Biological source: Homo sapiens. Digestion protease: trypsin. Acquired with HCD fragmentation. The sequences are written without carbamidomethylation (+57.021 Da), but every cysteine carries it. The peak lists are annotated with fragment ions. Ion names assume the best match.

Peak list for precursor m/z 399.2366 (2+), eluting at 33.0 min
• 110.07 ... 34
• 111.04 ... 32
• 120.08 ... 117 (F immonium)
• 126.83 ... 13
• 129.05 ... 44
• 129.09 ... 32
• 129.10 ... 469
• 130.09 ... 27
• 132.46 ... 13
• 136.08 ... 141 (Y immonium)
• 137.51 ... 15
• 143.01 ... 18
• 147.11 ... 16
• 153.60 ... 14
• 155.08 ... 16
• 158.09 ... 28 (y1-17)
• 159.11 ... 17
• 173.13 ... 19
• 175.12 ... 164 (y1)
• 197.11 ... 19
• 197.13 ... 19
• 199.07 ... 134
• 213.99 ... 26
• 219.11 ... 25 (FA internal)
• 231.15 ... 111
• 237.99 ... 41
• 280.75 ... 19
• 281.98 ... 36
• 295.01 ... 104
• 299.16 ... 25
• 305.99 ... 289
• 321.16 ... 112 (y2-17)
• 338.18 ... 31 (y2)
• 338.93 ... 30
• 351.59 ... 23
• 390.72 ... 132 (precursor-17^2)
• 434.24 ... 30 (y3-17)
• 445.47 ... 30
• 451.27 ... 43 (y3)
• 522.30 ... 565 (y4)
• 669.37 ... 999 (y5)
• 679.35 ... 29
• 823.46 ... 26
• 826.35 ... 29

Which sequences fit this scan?
KFAIYR
Certainty: 99%

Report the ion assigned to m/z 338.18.
The signal at m/z 338.18 is annotated y2: the last 2 residues (YR), charge 1+.

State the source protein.
Succinate dehydrogenase [ubiquinone] iron-sulfur subunit, mitochondrial (SDHB, P21912), residues 41 to 46.

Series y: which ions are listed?
y1, y2, y3, y4 and y5.